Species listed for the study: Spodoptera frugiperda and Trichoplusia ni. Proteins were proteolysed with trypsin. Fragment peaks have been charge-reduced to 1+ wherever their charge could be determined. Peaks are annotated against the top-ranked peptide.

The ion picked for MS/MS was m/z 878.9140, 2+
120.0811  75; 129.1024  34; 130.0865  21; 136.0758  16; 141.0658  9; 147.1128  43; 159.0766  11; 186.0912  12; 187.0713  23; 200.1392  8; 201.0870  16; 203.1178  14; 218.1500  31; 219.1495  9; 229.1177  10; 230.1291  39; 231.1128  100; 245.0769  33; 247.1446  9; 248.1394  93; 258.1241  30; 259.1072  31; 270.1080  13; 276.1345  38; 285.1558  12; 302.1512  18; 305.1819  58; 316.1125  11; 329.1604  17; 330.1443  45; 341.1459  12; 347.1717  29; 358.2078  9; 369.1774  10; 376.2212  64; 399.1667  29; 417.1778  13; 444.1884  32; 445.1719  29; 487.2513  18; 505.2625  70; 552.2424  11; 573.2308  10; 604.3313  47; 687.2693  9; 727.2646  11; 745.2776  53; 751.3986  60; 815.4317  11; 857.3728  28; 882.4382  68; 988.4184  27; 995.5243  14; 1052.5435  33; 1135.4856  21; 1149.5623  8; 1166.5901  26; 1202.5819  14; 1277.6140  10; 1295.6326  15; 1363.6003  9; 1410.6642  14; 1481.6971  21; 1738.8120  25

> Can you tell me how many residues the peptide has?
16 residues in total.

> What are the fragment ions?
| m/z | ion |
|---|---|
| 147.11 | y1 |
| 218.15 | y2 |
| 305.18 | y3 |
| 376.22 | y4 |
| 505.26 | y5 |
| 604.33 | y6 |
| 751.40 | y7 |
| 882.44 | y8 |
| 995.52 | y9 |
| 1052.54 | y10 |
| 1166.59 | y11 |
| 1295.63 | y12 |
| 1410.66 | y13 |
| 1481.70 | y14 |
| 276.13 | b2 |
| 347.17 | b3 |
| 129.10 | y1-H2O |
| 130.09 | y1-NH3 |
| 200.14 | y2-H2O |
| 358.21 | y4-H2O |
| 487.25 | y5-H2O |
| 1149.56 | y11-NH3 |
| 1277.61 | y12-H2O |
| 258.12 | b2-H2O |
| 259.11 | b2-NH3 |
| 329.16 | b3-H2O |
| 330.14 | b3-NH3 |
| 444.19 | b4-H2O |
| 445.17 | b4-NH3 |
| 573.23 | b5-H2O |
| 687.27 | b6-H2O |
| 745.28 | b7-NH3 |
| 857.37 | b8-H2O |
| 988.42 | b9-H2O |
| 1135.49 | b10-H2O |
| 1363.60 | b12-H2O |
| 248.14 | a2 |
| 141.07 | int(AS-H2O) |
| 159.08 | int(AS) |
| 187.07 | int(AD) |
| 201.09 | int(EA) |
| 219.15 | int(FV-CO) |
| 229.12 | int(VE) |
| 245.08 | int(DE) |
| 247.14 | int(FV) |
| 285.16 | int(NGL) |
| 302.15 | int(GLM) |
| 316.11 | int(ADE) |
| 120.08 | imm(F) |

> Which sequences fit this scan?
QFADENGLMFVEASAK
Certainty: 99%
Also possible: none found

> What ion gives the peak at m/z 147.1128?
Peak m/z 147.1128 -> y1: the last residue (K), charge 1+.

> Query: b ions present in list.
b2 and b3.

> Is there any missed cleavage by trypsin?
No missed sites.

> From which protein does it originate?
Ras-related protein Rab-14 (LOC118273678, A0A2H1WYQ7, Spodoptera frugiperda), residues 141 to 156 (shared; other genes: 1).